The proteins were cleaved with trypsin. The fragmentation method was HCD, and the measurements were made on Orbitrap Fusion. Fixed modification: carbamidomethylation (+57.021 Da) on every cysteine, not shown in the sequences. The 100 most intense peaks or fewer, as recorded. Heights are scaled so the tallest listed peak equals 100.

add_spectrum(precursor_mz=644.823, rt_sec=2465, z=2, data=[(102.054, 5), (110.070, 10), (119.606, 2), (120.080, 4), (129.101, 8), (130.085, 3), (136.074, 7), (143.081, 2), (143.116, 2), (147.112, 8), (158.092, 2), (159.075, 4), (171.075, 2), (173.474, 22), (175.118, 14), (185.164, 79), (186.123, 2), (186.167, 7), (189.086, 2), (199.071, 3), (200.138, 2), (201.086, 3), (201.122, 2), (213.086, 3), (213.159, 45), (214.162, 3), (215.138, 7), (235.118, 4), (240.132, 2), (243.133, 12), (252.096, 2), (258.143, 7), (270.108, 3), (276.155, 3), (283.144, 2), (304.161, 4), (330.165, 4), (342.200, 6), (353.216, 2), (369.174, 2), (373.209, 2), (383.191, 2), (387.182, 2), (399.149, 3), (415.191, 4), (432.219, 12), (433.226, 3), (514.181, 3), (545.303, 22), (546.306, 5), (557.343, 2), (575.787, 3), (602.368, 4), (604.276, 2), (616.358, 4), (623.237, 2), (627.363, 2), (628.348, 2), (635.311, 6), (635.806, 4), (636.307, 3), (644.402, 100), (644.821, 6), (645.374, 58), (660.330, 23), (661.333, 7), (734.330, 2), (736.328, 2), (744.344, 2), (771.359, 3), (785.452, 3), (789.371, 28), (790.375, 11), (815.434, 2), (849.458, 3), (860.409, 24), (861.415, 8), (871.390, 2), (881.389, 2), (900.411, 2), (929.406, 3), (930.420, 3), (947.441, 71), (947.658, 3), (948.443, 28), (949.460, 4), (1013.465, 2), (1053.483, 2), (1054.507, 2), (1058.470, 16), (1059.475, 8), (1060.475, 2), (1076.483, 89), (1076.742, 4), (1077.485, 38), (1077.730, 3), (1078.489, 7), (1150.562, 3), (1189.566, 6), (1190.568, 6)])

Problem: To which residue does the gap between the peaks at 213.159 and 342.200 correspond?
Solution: The residue mass of glutamate (E) is 129.043, which matches the gap of 129.041.

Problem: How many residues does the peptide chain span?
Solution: 11 residues in total.

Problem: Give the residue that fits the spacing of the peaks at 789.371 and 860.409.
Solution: The peaks are 71.038 apart, matching alanine (A) with residue mass 71.037.

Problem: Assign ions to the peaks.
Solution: 175.118 is y1 +R, 304.161 is y2 +E, 432.219 is y3 +Q, 545.303 is y4 +I, 660.330 is y5 +D, 789.371 is y6 +E, 860.409 is y7 +A, 947.441 is y8 +S, 1076.483 is y9 +E, 1189.566 is y10 +L, 213.159 is b2 +VL, 342.200 is b3 +E, 744.344 is b7, 158.092 is y1-NH3, 415.191 is y3-NH3, 771.359 is y6-H2O, 930.420 is y8-NH3, 1058.470 is y9-H2O, 185.164 is a2, 644.821 is p 2+, 159.075 is int(SA), 201.086 is int(AE), 215.138 is int(LE-CO), 243.133 is int(LE), 330.165 is int(LES), 102.054 is Imm-E, 186.167 is a2 M+1, 214.162 is b2 M+1, 433.226 is y3 M+1, 546.306 is y4 M+1, 661.333 is y5 M+1, 790.375 is y6 M+1, 861.415 is y7 M+1, 948.443 is y8 M+1, 1059.475 is y9-H2O M+1, 1060.475 is y9-H2O M+2, 1077.485 is y9 M+1, 1078.489 is y9 M+2, 1190.568 is y10 M+1

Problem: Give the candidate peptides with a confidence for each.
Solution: VLESAEDIQER (very high)

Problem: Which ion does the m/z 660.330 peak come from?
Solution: m/z 660.330 = y5; the last 5 residues (DIQER), charge 1+.

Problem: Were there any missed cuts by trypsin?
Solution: There are none.